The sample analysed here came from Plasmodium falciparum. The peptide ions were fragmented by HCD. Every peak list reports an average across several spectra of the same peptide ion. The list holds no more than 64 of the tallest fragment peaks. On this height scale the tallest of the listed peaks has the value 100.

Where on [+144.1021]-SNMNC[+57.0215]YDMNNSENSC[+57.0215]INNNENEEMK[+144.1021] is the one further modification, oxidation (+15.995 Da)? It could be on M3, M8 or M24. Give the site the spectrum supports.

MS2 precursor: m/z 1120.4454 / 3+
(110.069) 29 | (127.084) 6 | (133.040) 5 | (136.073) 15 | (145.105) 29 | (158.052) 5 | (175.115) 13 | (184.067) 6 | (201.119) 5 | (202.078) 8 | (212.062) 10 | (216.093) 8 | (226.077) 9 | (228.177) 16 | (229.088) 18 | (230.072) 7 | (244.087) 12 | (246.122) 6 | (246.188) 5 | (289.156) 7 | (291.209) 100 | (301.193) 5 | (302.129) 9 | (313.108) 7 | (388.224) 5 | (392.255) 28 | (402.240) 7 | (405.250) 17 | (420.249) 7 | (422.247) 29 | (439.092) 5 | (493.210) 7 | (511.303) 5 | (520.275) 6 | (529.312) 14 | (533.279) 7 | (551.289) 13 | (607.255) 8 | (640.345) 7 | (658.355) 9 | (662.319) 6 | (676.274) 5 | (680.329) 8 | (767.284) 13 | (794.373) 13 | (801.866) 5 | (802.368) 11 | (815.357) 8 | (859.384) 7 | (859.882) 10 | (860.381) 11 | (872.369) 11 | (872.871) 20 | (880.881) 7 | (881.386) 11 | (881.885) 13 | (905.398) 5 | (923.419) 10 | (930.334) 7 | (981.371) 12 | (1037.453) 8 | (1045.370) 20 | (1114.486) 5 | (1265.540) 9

For b4 at 607.255, b5 at 767.284 and b7 at 1045.370, M3 gives a match and placement on M8 gives none. The site that agrees with y2 at 422.247, y3 at 551.289 and b7 at 1045.370 is M3 and not M24. M3 is the site: [+144.1021]-SNM[+15.9949]NC[+57.0215]YDMNNSENSC[+57.0215]INNNENEEMK[+144.1021].

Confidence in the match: 0.99
Fragment annotation: C(cam) immonium 133.04, Y immonium 136.07, intact tag 145.11, y1 291.21, y2 422.25, b3 493.21, y3-18 533.28, y3 551.29, b4 607.26, y4-18 662.32, y4 680.33, b5 767.28, y5 794.37, y6-18 905.40, y6 923.42, b6 930.33, b7-64 981.37, y7 1037.45, b7 1045.37, y9 1265.54